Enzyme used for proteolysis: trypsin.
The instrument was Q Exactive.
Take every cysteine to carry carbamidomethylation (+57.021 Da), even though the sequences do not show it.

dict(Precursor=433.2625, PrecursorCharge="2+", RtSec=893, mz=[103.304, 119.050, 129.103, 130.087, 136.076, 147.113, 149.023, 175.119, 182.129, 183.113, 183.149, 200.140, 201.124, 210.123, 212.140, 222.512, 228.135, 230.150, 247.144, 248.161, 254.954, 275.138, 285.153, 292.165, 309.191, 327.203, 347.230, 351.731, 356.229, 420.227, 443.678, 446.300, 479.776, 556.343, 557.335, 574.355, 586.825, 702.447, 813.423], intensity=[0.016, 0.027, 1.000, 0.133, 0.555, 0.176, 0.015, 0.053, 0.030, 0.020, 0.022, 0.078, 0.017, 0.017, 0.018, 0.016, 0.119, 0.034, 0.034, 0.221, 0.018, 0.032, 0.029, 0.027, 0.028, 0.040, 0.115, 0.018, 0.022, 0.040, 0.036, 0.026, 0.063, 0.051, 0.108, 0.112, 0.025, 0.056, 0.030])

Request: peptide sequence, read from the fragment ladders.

The 2+ precursor at m/z 433.2625 corresponds to a neutral mass of 864.510 Da.

Series: y; read from: C-terminus; start: water plus a proton (19.018):
y1 147.113: +128.095 = K
y2 248.161: +101.048 = T
y3 347.230: +99.069 = V
y4 446.300: +99.070 = V
y5 574.355: +128.055 = Q
y6 702.447: +128.092 = K
The last y ion falls 163.07 short of MH+, which corresponds to Y

With a proton (1.007) as the starting point, the b ladder from the N-terminus reads:
b2 292.165: +291.158 = a gap, perhaps K + Y
b3 420.227: +128.062 = Q

The matching peptide is YKQVVTK; 864.507 Da is its calculated mass.

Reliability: 99%
Assigned peaks: y_1+ +K 147.113, y_2+ +T 248.161, y_3+ +V 347.230, y_4+ +V 446.300, y_5+ +Q 574.355, y_6+ +K 702.447, y_6++ 351.731, b_2+ +YK 292.165, b_3+ +Q 420.227, y_1-H2O+ 129.103, y_1-NH3+ 130.087, y_2-H2O+ 230.150, y_5-H2O+ 556.343, y_5-NH3+ 557.335, b_2-NH3+ 275.138, VT-H2O internal 183.113, QV-CO internal 200.140, VT internal 201.124, QV internal 228.135, QVV internal 327.203, KQV internal 356.229, immonium Y 136.076